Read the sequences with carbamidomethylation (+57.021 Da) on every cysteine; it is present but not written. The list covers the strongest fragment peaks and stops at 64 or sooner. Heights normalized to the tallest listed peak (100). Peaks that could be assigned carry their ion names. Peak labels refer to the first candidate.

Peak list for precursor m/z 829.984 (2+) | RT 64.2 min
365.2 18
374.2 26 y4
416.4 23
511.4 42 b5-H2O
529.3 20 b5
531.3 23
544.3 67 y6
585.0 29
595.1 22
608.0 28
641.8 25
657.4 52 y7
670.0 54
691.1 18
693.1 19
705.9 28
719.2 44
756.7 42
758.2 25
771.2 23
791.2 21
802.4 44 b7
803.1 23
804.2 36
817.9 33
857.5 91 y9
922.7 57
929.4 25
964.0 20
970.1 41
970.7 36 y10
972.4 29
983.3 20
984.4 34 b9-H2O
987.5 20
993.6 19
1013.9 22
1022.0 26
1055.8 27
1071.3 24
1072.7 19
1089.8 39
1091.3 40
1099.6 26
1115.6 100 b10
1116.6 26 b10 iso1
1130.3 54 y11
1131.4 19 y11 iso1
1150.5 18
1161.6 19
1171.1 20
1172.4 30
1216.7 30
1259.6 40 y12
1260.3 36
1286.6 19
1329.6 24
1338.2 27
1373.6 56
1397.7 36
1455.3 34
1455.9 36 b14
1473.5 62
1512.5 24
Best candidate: GKTIECISLIGLAVGK, confident
Mods: only the fixed ones
Chemical formula: C73H131N19O22S
Calculated monoisotopic mass: 1657.9437 Da
Bonds covered: 8 of 15
Protein: Importin-5 (IPO5, O00410)
Location: 555-570
Protein's organism: Homo sapiens
Order not shown by the fragments: G1-I4, S8-L9, G11-L12, A13-V14, G15-K16

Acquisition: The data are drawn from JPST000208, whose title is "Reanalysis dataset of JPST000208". Biological source: Homo sapiens. Sample details: material: cultured cells; health: colorectal cancer; mixed cell lines: SW480 (non-metastatic) and SW620 (metastatic). Proteins were digested with trypsin. Instrument for these spectra: LTQ Orbitrap Velos. Fragment m/z values are accurate only to about 0.5.